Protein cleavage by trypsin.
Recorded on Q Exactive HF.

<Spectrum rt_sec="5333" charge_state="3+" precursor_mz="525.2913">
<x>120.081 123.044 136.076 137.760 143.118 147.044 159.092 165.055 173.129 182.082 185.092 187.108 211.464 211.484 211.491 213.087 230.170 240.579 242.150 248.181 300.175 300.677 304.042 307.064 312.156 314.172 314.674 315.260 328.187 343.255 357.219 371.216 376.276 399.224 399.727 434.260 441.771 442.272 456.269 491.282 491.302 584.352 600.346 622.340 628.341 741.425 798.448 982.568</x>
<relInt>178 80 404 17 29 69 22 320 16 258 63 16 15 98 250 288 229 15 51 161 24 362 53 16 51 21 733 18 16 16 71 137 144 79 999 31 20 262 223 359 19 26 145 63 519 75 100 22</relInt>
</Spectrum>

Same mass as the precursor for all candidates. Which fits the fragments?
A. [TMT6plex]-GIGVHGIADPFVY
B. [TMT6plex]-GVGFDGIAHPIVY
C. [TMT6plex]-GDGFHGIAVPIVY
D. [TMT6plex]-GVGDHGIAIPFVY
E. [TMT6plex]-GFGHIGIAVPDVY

E

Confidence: confident, 99%
What each peak is: 120.081 [Imm-F], 136.076 [Imm-Y], 182.082 [y1], 185.092 [PD-CO internal], 213.087 [PD internal], 230.170 [whole tag], 242.150 [GIA internal], 312.156 [VPD internal], 314.674 [b4^2], 371.216 [b5^2], 399.727 [b6^2], 434.260 [b2], 456.269 [b7^2], 491.282 [b3], 600.346 [a4], 628.341 [b4], 741.425 [b5], 798.448 [b6], 982.568 [b8]